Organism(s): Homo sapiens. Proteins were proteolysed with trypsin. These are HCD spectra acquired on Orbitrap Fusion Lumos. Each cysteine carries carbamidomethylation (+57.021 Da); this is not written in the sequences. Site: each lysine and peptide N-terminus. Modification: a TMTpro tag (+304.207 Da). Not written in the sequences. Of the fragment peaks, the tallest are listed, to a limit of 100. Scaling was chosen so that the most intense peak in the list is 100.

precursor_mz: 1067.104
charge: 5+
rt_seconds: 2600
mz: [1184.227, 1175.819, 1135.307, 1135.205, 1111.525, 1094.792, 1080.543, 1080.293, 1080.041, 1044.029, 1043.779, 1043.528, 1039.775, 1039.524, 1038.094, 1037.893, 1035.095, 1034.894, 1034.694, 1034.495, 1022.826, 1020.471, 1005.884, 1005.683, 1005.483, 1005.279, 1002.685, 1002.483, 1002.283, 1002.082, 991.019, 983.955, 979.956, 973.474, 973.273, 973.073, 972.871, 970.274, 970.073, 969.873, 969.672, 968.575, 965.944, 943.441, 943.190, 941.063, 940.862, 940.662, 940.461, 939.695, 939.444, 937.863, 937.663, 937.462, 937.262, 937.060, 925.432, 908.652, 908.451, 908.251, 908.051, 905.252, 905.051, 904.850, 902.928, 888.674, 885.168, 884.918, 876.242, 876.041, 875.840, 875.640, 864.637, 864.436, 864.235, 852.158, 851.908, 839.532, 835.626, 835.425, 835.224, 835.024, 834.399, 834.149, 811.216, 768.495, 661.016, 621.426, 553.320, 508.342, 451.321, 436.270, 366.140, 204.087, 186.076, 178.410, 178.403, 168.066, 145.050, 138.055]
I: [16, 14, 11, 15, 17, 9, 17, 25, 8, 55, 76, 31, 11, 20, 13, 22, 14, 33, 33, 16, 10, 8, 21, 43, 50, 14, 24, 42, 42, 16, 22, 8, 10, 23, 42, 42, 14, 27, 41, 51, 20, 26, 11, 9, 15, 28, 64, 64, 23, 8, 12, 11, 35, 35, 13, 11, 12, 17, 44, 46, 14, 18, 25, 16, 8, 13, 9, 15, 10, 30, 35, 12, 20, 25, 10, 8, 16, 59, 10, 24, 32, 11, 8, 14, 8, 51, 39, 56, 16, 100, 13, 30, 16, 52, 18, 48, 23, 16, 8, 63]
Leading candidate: VVRPDSELGERPPEDN[Glycan:HexNAc2Hex5Fuc1]QSFQYDHEAFLGK via the M+1 peak
How sure: 90%
Mods: an N-glycan of composition HexNAc2Hex5Fuc1 on N16; Elemental formula: C215[13C]14H355N45[15N]4O95; Calculated monoisotopic mass: 5329.4805 Da; Explained intensity: 59%; Backbone bonds with an ion: 9 of 28; Source protein: Reticulocalbin-1 (RCN1, Q15293); Position in protein: 38-66; Neutral mass: 5330.484 Da (M+1 peak); Residues whose order the peaks leave open: V1-D5, S6-D15, N16-D22
Labelled peaks: ox HexNAc fragment (138.055), ox HexNAc-2H2O (168.066), ox HexNAc-H2O (186.076), ox HexNAc (204.087), ox HexHexNAc (366.140), b5²⁺ (436.270), y1 (451.321), y2 (508.342), y7²⁺ (553.320), y3 (621.426), b15³⁺ (661.016), y4 (768.495), Y1⁵⁺ (835.024), Y1⁵⁺ iso1 (835.224), Y1⁵⁺ iso2 (835.425), Y1⁵⁺ iso3 (835.626), y5 (839.532), Y1+Fuc⁵⁺ (864.235), y12-H2O²⁺ (864.436), Y2⁵⁺ (875.640), Y2⁵⁺ iso1 (875.840), Y2⁵⁺ iso2 (876.041), Y2⁵⁺ iso3 (876.242), Y2+Fuc⁵⁺ (904.850), Y2+Fuc⁵⁺ iso1 (905.051), Y2+Fuc⁵⁺ iso2 (905.252), Y3⁵⁺ (908.051), Y3⁵⁺ iso1 (908.251), Y3⁵⁺ iso2 (908.451), Y3⁵⁺ iso3 (908.652), Y4⁵⁺ (940.461), Y4⁵⁺ iso1 (940.662), Y4⁵⁺ iso2 (940.862), Y4⁵⁺ iso3 (941.063), y6 (968.575), Y5⁵⁺ (972.871), Y5⁵⁺ iso1 (973.073), Y5⁵⁺ iso2 (973.273), Y5⁵⁺ iso3 (973.474), b15²⁺ (991.019), b16-NH3²⁺ (1039.524), Y1⁴⁺ (1043.528), Y1⁴⁺ iso1 (1043.779), Y1⁴⁺ iso2 (1044.029), Y1+Fuc⁴⁺ (1080.041), Y1+Fuc⁴⁺ iso1 (1080.293), Y1+Fuc⁴⁺ iso2 (1080.543)